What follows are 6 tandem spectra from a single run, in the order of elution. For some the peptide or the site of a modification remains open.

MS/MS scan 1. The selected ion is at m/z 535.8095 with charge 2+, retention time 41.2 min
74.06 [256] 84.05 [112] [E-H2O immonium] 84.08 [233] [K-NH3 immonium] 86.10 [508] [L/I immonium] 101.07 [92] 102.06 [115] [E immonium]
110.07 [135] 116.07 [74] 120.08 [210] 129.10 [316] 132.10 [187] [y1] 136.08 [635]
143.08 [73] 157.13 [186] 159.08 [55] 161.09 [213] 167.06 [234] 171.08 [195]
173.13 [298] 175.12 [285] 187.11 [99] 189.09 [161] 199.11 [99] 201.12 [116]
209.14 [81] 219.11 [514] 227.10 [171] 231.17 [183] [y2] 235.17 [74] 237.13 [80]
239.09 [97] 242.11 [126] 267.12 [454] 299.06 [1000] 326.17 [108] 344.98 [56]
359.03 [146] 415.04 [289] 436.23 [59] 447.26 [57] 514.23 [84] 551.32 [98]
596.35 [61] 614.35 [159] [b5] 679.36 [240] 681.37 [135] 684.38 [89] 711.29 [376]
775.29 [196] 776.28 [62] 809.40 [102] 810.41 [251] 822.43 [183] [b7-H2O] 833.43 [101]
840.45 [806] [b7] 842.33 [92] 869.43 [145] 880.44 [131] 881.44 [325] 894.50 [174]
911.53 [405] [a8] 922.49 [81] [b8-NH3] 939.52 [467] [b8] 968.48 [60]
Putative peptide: KEKVEPEVL (prob. 35%)

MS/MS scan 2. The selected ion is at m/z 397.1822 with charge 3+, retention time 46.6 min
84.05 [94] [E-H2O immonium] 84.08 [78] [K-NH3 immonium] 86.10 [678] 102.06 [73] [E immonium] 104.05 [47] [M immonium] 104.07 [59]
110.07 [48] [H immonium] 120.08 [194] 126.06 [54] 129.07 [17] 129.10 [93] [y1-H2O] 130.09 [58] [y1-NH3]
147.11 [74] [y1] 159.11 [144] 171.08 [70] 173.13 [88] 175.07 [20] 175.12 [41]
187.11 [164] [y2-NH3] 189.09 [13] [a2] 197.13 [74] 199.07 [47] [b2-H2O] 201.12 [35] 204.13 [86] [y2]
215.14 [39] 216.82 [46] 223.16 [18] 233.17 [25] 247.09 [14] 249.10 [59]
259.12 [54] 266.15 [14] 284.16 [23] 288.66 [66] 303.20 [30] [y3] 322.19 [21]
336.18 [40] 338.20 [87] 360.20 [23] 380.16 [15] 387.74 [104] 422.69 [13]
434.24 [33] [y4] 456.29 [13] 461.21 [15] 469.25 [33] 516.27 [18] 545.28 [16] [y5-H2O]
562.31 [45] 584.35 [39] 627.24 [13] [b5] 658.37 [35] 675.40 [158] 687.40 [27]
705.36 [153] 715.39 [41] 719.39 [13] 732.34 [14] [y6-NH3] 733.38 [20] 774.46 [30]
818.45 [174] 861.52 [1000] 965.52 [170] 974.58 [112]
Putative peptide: DTHSWEMVGK (prob. 90%)
Explained intensity: 19%

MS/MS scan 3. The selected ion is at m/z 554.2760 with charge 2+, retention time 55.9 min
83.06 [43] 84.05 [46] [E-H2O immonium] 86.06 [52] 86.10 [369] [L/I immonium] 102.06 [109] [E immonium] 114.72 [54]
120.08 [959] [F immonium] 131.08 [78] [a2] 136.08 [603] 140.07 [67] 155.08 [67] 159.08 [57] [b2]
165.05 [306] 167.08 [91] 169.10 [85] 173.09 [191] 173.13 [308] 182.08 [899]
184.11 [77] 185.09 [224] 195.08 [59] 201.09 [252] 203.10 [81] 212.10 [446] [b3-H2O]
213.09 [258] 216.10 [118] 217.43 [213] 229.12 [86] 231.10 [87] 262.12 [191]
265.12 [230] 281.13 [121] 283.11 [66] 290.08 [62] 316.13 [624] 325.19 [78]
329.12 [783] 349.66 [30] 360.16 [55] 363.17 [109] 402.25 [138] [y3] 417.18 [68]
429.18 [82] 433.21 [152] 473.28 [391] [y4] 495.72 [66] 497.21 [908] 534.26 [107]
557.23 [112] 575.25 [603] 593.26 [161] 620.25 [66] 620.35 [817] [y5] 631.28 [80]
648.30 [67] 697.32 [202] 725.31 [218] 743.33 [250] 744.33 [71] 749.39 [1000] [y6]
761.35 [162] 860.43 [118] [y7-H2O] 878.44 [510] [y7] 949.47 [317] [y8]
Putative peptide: GTAEEFANRL (prob. 98%)
Explained intensity: 35%

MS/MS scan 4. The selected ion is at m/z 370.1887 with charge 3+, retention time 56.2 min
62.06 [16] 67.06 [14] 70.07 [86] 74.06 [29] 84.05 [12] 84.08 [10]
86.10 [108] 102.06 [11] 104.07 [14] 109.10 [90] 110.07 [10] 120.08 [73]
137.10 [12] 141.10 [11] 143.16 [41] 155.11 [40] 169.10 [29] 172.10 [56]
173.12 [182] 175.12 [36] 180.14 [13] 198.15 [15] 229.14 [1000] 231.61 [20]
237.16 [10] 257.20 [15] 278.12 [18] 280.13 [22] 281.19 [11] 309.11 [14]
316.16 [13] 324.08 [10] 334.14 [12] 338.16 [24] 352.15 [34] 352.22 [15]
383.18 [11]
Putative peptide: no reliable match

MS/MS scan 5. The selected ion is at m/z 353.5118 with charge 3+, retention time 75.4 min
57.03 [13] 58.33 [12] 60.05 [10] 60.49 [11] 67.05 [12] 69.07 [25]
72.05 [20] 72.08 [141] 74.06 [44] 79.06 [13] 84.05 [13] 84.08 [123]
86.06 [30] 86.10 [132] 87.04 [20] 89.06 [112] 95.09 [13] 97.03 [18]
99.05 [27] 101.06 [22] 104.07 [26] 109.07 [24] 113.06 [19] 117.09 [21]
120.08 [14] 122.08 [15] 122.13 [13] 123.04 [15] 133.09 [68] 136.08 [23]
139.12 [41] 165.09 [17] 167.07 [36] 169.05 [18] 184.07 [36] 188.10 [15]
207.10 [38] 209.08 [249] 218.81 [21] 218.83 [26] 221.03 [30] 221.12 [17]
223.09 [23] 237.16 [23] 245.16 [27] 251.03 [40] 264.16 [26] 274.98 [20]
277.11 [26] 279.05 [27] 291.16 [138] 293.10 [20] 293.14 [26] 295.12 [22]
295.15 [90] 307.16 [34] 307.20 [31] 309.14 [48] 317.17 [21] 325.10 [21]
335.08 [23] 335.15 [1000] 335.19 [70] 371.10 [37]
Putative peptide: no confident match

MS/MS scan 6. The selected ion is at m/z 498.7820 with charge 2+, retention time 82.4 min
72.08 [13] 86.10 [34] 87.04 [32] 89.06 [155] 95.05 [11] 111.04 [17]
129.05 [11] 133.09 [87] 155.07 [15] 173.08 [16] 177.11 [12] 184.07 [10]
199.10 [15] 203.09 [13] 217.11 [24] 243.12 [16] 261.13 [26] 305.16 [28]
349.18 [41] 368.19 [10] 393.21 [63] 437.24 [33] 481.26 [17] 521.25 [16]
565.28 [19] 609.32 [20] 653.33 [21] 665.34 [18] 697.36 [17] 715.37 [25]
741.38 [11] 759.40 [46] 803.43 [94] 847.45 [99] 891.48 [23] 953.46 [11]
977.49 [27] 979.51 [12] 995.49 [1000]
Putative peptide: unidentified

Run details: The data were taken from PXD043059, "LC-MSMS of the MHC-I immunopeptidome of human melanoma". The sample was taken from Homo sapiens. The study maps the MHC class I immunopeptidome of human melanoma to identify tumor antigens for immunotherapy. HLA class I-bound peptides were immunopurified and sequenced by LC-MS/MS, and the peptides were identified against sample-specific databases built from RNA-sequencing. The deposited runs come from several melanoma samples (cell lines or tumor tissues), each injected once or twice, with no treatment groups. Experimental condition: extract: MHC class I immunoprecipitated peptides. Measurement was carried out with no protease digestion. The data come from orbitrap.